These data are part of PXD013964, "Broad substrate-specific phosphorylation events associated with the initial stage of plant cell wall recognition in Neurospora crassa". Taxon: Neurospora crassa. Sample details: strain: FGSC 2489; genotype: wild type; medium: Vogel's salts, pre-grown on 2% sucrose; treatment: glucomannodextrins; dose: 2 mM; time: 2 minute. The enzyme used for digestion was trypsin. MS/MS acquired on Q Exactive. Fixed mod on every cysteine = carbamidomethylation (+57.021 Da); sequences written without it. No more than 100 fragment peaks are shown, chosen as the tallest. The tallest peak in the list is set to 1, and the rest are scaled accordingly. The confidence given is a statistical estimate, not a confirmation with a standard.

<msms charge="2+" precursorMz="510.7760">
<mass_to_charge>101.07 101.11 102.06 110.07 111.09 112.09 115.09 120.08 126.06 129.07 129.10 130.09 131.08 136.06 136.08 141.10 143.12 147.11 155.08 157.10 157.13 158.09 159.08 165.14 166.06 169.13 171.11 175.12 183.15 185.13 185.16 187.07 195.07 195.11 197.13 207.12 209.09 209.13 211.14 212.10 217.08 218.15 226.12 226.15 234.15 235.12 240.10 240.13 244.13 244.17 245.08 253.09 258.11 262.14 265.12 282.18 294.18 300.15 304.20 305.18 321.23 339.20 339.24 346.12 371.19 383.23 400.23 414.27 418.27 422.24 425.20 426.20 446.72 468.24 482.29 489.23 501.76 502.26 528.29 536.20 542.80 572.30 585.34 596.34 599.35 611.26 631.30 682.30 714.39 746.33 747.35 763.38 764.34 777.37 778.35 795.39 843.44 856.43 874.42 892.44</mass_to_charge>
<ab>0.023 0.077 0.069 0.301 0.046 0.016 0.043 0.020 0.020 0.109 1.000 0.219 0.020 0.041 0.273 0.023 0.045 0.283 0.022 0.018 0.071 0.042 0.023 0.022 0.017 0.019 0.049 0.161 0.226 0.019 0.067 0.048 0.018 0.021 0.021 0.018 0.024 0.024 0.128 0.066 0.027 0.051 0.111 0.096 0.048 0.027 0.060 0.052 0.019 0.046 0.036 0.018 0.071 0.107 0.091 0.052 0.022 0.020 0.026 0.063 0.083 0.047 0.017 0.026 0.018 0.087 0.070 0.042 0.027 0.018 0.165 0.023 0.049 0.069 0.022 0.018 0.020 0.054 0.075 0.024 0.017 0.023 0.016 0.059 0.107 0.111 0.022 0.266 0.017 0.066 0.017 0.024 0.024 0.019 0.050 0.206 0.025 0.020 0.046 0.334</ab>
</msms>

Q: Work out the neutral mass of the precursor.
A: M = (m/z − 1.00728) × 2 = 1019.537 Da.

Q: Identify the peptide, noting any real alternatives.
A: KPLAGEYDK
Reliability: 90%

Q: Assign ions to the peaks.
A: [(101.11, "a1"), (102.06, "imm E"), (129.10, "y1-H2O"), (130.09, "y1-NH3"), (136.08, "imm Y"), (147.11, "y1"), (197.13, "b4-NH3 2+"), (209.13, "b2-NH3"), (226.15, "b2"), (240.10, "internal-AGE-H2O"), (244.13, "y2-H2O"), (258.11, "internal-AGE"), (262.14, "y2"), (282.18, "internal-PLA"), (321.23, "b3-H2O"), (339.20, "internal-PLAG"), (339.24, "b3"), (371.19, "internal-LAGE"), (425.20, "y3"), (446.72, "y8 2+"), (468.24, "internal-PLAGE"), (501.76, "precursor-H2O 2+"), (502.26, "precursor-NH3 2+"), (596.34, "b6"), (611.26, "y5"), (631.30, "internal-PLAGEY"), (682.30, "y6"), (777.37, "y7-H2O"), (778.35, "y7-NH3"), (795.39, "y7"), (856.43, "b8-H2O"), (892.44, "y8")]

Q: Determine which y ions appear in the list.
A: y1, y2, y3, y5, y6, y7 and y8.

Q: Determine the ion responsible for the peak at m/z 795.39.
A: That's y7 at m/z 795.39, in other words the last 7 residues (LAGEYDK), charge 1+.

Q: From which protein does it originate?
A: glucokinase (NCU00575, Q7SF75), residues 490 to 498.

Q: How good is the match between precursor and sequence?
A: That is an error of +8.5 ppm, since the calculated m/z is 510.7717.